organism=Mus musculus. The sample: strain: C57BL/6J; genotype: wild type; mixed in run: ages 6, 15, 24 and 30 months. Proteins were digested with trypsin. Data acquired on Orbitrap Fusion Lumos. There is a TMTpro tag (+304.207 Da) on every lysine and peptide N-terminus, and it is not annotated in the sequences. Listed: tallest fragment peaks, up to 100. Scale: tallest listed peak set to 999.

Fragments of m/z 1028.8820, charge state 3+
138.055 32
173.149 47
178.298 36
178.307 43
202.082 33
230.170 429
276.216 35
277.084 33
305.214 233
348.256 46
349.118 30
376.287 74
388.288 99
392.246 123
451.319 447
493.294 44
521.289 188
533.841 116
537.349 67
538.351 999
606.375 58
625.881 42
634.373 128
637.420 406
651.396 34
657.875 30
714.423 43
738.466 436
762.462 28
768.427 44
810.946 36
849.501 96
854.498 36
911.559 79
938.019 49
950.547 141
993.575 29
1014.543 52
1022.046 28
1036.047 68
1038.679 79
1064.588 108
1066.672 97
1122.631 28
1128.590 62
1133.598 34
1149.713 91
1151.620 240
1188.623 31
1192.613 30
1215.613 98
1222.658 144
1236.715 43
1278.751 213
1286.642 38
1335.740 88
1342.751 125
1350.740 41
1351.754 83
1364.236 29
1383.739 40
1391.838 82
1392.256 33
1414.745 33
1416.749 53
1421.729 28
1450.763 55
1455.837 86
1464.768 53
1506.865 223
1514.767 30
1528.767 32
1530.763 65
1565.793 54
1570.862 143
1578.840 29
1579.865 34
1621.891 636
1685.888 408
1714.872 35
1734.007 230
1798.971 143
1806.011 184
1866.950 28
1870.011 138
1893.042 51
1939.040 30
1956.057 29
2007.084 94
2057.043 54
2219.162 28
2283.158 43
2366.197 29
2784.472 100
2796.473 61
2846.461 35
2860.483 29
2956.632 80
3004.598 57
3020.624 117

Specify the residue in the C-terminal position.
Lysine [K].

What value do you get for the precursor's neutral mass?
That works out to 3083.624 Da: (m/z − 1.00728) × 3.

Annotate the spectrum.
451.319	y1
538.351	y2
637.420	y3
738.466	y4
1014.543	y6
1128.590	y7
1215.613	y8
1514.767	y11
392.246	b1
521.289	b2
634.373	b3
1066.672	b4
533.841	b4++
1342.751	b6
1455.837	b7
1570.862	b8
1685.888	b9
1798.971	b10
1870.011	b11
1036.047	b13++
849.501	y5-H2O
950.547	y6-CH4SO
1064.588	y7-CH4SO
1151.620	y8-CH4SO
1222.658	y9-CH4SO
1335.740	y10-CH4SO
1450.763	y11-CH4SO
1565.793	y12-CH4SO
1149.713	b5-CH4SO
1278.751	b6-CH4SO
1391.838	b7-CH4SO
1506.865	b8-CH4SO
1621.891	b9-CH4SO
1806.011	b11-CH4SO
1893.042	b12-CH4SO
1939.040	b12-H2O
2007.084	b13-CH4SO
2283.158	b15-CH4SO
493.294	a2
606.375	a3
1038.679	a4
202.082	internal SN
277.084	internal M[+15.9949]E
349.118	internal SNM[+15.9949]
305.214	whole tag

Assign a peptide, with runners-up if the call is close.
SELKM[+15.9949]EIDDLASNM[+15.9949]ETVSK, 99%

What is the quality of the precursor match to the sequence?
Theoretical m/z = 1028.8802, thus error = +1.7 ppm.